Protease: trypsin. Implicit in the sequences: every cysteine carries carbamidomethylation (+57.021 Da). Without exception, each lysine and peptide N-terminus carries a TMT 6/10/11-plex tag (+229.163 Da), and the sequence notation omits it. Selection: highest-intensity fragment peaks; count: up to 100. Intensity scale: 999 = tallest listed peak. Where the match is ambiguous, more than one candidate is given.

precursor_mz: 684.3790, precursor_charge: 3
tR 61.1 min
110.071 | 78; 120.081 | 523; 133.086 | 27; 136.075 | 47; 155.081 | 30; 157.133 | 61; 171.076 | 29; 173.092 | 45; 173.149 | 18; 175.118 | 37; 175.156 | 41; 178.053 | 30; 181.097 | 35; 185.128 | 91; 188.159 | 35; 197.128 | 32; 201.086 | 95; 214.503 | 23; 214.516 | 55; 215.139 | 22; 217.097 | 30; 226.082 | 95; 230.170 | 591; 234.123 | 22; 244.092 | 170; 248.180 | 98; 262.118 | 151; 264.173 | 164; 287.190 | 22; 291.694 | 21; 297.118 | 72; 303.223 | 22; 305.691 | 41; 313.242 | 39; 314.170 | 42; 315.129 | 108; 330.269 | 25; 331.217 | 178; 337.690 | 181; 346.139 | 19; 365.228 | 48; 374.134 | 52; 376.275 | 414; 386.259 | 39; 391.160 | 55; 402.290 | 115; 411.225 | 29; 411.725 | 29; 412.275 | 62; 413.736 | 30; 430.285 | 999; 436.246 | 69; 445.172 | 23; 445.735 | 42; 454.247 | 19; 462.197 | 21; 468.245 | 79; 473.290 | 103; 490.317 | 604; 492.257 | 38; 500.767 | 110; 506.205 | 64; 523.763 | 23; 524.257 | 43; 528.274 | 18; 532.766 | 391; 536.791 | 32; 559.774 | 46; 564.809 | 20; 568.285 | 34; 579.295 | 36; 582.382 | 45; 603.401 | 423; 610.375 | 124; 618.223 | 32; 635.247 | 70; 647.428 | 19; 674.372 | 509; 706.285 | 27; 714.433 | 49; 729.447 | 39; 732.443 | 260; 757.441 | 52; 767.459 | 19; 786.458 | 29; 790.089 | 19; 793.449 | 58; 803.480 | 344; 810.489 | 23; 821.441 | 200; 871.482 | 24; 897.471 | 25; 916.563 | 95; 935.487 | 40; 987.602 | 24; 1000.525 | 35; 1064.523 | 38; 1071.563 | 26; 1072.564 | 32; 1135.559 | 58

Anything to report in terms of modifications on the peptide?
Yes (oxidation on M4).

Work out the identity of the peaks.
mz,ion
376.275,y1
490.317,y2
603.401,y3
732.443,y4
803.480,y5
916.563,y6
987.602,y7
331.217,b1
430.285,b2
674.372,b4
821.441,b5
935.487,b6
1064.523,b7
1135.559,b8
473.290,y2-NH3
714.433,y4-H2O
786.458,y5-NH3
412.275,b2-H2O
610.375,b4-CH4SO
757.441,b5-CH4SO
871.482,b6-CH4SO
1000.525,b7-CH4SO
1071.563,b8-CH4SO
303.223,a1
402.290,a2
793.449,a5
157.133,int(AL-CO)
173.092,int(EA-CO)
185.128,int(AL)
197.128,int(VP)
201.086,int(EA)
226.082,int(NE-H2O)
234.123,int(FN-CO)
244.092,int(NE)
262.118,int(FN)
297.118,int(NEA-H2O)
314.170,int(EAL)
315.129,int(NEA)
391.160,int(FNE)
462.197,int(FNEA)
506.205,int(PM(ox)FN)
635.247,int(PM(ox)FNE)
706.285,int(PM(ox)FNEA)
120.081,immonium F
230.170,intact tag
1072.564,b8-CH4SO isotope

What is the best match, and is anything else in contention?
TVPM(ox)FNEALAELNK
Conf.: secure, 99%

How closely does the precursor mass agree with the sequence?
Since the calculated m/z is 684.3798, the error works out to -1.1 ppm.